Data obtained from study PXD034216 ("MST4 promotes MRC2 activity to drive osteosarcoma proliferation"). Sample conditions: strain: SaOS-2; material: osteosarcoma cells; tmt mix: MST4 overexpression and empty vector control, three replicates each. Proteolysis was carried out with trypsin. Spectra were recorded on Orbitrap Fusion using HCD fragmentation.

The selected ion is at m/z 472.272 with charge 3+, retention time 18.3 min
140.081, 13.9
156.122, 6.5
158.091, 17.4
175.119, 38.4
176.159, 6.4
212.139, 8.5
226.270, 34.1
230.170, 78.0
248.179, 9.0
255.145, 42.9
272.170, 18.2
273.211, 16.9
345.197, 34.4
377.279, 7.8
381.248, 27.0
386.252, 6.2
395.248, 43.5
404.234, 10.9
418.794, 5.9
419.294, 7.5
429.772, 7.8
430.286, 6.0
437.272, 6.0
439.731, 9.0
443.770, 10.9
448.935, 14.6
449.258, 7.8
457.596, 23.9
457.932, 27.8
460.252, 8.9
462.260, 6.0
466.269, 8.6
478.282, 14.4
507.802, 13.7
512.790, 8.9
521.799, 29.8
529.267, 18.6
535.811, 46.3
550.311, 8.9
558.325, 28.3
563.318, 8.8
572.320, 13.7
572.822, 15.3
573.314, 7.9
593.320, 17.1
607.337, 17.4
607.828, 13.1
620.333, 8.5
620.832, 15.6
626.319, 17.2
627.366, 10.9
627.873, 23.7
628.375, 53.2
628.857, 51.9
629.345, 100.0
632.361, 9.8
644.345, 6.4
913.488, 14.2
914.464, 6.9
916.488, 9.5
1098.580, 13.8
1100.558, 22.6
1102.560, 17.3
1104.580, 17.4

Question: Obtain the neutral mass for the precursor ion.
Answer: (m/z − 1.00728) × 3 = 1413.794 Da.

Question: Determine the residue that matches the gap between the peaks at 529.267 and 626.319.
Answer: The gap equals 97.052 and corresponds to proline (P), which has a residue mass of 97.053.

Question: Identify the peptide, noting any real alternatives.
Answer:
* [TMT6plex]-DSK[TMT6plex]PS[Dehydrated]STPR | probable, 90%

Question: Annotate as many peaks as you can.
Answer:
230.170,cleaved tag
535.811,y8(2+)
395.248,b3(2+)
255.145,y2-17
175.119,y1
345.197,b1
521.799,b6(2+)
529.267,y5
272.170,y2
158.091,y1-17
626.319,y6
572.822,b7(2+) 13C
478.282,b5(2+)
572.320,b7(2+)
443.770,b4(2+)
404.234,a2
512.790,b6-18(2+)
460.252,y4
563.318,b7-18(2+)
466.269,parent-18(3+)

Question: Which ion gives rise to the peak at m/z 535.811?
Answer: That's y8(2+) at m/z 535.811, in other words the last 8 residues (SKPSSTPR), charge 2+.

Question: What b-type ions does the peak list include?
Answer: b1, b3, b4, b5, b6 and b7.